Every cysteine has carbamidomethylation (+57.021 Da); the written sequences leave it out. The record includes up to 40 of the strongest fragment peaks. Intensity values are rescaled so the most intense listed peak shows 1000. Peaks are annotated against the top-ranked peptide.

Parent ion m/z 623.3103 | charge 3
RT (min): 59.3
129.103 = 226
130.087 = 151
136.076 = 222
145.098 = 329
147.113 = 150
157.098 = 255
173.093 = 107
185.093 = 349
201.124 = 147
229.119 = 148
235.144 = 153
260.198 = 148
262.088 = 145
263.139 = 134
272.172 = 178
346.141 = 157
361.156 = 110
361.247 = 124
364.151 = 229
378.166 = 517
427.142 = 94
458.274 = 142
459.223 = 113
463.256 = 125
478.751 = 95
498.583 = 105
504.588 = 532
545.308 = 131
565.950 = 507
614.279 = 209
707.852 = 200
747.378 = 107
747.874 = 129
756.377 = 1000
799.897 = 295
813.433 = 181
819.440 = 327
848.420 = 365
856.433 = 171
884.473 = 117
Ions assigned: 458.27: y4, 545.31: y5 +S, 856.43: y8 +SSH, 707.85: y13++, 756.38: y14++ +P, 799.90: y15++ +S, 848.42: y16++ +P, 565.95: y16+++, 173.09: b2 +TA, 747.38: y14-H2O++, 747.87: y14-NH3++, 145.10: a2
Top candidate: TAPSPSQETLSSHSPVSR
Probability correct: 90%
Competing matches: none
Precursor error: +1.0 ppm
Backbone bonds with an ion: 7 of 17
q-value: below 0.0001
Protein match: Interleukin-18-binding protein (Il18bp, Q9Z0M9)
Taxon: Mus musculus
Neutral mass: 1866.909 Da

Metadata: Sample organism: Mus musculus. Conditions of this sample: material: primary hepatocytes; genotype: liver-specific Cluh knockout. The peptides come from proteins digested with trypsin. Data were collected with HCD fragmentation on Q Exactive.